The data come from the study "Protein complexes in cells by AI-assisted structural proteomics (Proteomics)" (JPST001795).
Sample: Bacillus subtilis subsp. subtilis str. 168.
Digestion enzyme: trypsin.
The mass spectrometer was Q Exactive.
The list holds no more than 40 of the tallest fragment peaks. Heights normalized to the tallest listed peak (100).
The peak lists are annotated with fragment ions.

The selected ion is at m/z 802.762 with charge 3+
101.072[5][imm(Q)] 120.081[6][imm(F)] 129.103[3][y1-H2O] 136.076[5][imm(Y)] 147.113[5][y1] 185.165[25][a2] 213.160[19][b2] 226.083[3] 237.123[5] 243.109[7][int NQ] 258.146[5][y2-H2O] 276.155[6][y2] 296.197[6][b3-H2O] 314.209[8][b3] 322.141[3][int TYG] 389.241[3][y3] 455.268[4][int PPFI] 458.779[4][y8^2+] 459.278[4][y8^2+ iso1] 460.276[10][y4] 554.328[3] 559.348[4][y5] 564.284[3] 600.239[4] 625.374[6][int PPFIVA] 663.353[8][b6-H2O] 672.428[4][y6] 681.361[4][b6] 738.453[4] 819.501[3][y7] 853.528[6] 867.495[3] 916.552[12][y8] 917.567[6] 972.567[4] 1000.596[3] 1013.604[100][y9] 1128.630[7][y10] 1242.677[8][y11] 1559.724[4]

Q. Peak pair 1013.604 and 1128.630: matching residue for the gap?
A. The interval measures 115.026 and matches aspartate (D), residue mass 115.027.

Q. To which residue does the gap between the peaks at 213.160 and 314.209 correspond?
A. The gap equals 101.049 and corresponds to threonine (T), which has a residue mass of 101.048.

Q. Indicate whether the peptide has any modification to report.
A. No modifications to list.

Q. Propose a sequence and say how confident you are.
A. VLTYGFINQQNDPPFIVAIEK (confidence 99%)

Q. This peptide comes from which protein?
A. tRNA (mnm(5)s(2)U34)-methyltransferase (mnmM, O34614), residues 168 to 188; number of other genes with the same peptide: 1.